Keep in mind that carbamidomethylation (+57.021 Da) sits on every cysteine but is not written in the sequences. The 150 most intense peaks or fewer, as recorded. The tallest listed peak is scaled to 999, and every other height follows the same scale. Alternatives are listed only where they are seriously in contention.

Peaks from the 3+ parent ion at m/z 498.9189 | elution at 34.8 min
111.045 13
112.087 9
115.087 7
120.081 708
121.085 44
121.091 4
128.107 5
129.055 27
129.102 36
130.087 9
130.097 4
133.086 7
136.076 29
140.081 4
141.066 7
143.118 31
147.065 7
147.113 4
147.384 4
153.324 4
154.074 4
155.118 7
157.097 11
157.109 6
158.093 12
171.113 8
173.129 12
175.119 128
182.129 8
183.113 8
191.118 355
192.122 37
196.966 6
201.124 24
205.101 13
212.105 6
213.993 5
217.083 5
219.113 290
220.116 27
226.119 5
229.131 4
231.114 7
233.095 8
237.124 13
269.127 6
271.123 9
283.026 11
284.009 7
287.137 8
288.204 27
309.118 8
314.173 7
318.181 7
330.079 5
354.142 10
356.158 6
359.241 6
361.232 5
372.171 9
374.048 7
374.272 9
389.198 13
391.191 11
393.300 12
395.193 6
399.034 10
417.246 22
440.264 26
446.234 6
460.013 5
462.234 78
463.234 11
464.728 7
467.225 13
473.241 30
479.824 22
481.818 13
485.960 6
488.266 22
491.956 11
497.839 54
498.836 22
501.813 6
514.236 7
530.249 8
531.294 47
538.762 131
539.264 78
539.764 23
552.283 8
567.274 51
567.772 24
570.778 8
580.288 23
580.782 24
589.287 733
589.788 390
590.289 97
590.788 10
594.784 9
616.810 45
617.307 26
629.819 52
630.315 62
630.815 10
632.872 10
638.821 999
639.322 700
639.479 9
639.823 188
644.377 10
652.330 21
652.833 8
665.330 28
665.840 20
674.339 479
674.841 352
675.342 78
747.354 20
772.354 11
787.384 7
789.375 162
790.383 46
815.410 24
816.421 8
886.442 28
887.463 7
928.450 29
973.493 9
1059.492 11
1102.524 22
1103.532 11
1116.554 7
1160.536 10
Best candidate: FAVTMRPTEASER, confident, 99%
Modified residues: none; Formula: C63H103N19O21S; Theoretical neutral mass: 1493.7297 Da; Precursor error: +3.5 ppm; Matched intensity: 86%; Cleavages seen: 9 of 12; Organism: Homo sapiens; Observed mass: 1493.735 Da
Annotation: y1 at 175.119; y3 at 391.191; y4 at 462.234; y7 at 789.375; y7²⁺ at 395.193; y8²⁺ at 473.241; y9²⁺ at 538.762; y10²⁺ at 589.287; y11²⁺ at 638.821; y12²⁺ at 674.339; b2 at 219.113; b3 at 318.181; y1-H2O at 157.109; y1-NH3 at 158.093; y2-NH3 at 287.137; y7-NH3 at 772.354; y8-NH3 at 928.450; y8-NH3²⁺ at 464.728; y9-NH3 at 1059.492; y9-NH3²⁺ at 530.249; y10-NH3 at 1160.536; y11-H2O²⁺ at 629.819; y12-H2O²⁺ at 665.330; a2 at 191.118; int. AV-CO at 143.118; int. AV at 171.113; int. VT-CO at 173.129; int. VT-H2O at 183.113; int. VT at 201.124; int. TM-CO at 205.101; int. SE at 217.083; int. TM at 233.095; int. TMR at 389.198; int. VTMR at 488.266; R-NH3 immonium at 112.087; F immonium at 120.081; F immonium isotope at 121.085; a2 isotope at 192.122; b2 isotope at 220.116; y4 isotope at 463.234; y9²⁺ isotope at 539.264; y9²⁺ 2nd isotope at 539.764; y10²⁺ isotope at 589.788; y10²⁺ 2nd isotope at 590.289; y10²⁺ 3rd isotope at 590.788; y11-H2O²⁺ isotope at 630.315; y11-H2O²⁺ 2nd isotope at 630.815; y11²⁺ isotope at 639.322; y11²⁺ 2nd isotope at 639.823; y12²⁺ isotope at 674.841; y12²⁺ 2nd isotope at 675.342; y7 isotope at 790.383

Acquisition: The sample is from Homo sapiens. Fragmentation mode: HCD.